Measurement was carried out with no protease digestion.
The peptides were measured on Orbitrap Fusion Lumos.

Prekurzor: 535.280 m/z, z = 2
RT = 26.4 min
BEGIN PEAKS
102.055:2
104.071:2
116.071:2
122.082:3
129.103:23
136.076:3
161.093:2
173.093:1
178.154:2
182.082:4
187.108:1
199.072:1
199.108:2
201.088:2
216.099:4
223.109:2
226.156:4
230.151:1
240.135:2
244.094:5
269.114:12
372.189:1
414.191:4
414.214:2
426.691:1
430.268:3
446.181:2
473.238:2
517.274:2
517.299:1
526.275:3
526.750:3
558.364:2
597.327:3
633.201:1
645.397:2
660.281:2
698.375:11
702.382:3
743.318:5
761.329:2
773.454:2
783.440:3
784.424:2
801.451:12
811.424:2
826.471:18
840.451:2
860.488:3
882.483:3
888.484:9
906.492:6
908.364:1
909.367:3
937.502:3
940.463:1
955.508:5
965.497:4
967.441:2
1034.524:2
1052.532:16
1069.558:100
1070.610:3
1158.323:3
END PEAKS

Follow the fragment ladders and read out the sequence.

Precursor record: m/z 535.280 | charge 2+ | neutral mass 1068.545 Da.

With water plus a proton (19.018) as the starting point, the y ladder from the C-terminus reads:
y1 182.082: +163.064 = Y
y2 269.114: +87.032 = S
y? 597.327: +328.213 = a gap (residues unknown)
y? 698.375: +101.048 = T
y? 826.471: +128.096 = K
y? 955.508: +129.037 = E
Beyond the last y ion, up to the whole peptide (MH+): 114.04 = N

b ladder (N-terminus first), start = proton (1.007):
b2 244.094: +243.087 = a gap that may be D + Q, or E + N, or G + W (this step gives no order)
b3 372.189: +128.095 = K
b4 473.238: +101.049 = T
b6 702.382: +229.144 = a gap that may be K + T (this step gives no order)
b7 801.451: +99.069 = V
b8 888.484: +87.033 = S
Going from the last b ion to the whole peptide (MH+ minus water): 163.06 = Y

Putting the steps together: NEKT<gap 229.144>VSY. This is not a full sequence.

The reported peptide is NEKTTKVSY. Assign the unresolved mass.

229.144: TK, 229.143 by calculation
Peptide mass: 1068.545 Da (calculated).

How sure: 0.99
Labelled peaks:
182.082 → y1
269.114 → y2
597.327 → y5
698.375 → y6
826.471 → y7
955.508 → y8
244.094 → b2
372.189 → b3
473.238 → b4
702.382 → b6
801.451 → b7
888.484 → b8
937.502 → y8-18
783.440 → b7-18
784.424 → b7-17
216.099 → a2
773.454 → a7
860.488 → a8
526.275 → prec-18^2+
1069.558 → prec
430.268 → internal-TTKV
102.055 → imm. E
136.076 → imm. Y